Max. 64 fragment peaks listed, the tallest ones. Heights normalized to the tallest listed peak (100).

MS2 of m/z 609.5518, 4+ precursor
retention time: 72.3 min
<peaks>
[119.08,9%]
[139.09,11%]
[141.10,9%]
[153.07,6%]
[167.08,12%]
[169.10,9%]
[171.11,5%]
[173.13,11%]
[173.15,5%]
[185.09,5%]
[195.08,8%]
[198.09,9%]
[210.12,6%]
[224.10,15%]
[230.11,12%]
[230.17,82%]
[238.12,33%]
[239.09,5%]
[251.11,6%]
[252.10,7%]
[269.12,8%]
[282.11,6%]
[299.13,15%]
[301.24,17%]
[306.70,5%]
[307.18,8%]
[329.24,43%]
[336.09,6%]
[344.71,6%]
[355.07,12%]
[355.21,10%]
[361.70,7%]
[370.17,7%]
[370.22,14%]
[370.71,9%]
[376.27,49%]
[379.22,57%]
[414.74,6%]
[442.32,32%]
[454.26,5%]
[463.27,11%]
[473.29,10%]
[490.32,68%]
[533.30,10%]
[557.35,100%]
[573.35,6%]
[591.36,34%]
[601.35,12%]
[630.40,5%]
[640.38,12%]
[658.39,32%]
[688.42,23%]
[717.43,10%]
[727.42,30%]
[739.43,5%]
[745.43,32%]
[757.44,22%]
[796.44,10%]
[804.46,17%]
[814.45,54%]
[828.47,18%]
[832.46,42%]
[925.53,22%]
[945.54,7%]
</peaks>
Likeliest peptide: (tmt)-VLDTSSLT(ph)QSAPAS(ph)PTNK(tmt), tentative, 50% / (tmt)-VLDTSSLTQS(ph)APAS(ph)PTNK(tmt), tentative, 50%
Too few site-determining ions to place the modification firmly.
Precursor neutral mass: 2434.178 Da
Fragment annotation, taking the likeliest candidate: 376.27: y1; 490.32: y2; 591.36: y3; 688.42: y4; 344.71: y4^2; 329.24: b1; 442.32: b2; 557.35: b3; 658.39: b4; 745.43: b5; 832.46: b6; 945.54: b7; 473.29: y2-17; 573.35: y3-18; 757.44: y5-98; 379.22: y5-98^2; 828.47: y6-98; 414.74: y6-98^2; 925.53: y7-98; 463.27: y7-98^2; 640.38: b4-18; 727.42: b5-18; 814.45: b6-18; 301.24: a1; 630.40: a4; 717.43: a5; 804.46: a6; 141.10: int. AP-28; 169.10: int. AP; 336.09: int. PAS(ph); 230.17: cleaved tag

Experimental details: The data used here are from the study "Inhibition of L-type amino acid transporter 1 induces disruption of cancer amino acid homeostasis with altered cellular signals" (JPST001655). Derived from Homo sapiens. Peptides were produced with trypsin as the protease. Data acquired on Q Exactive.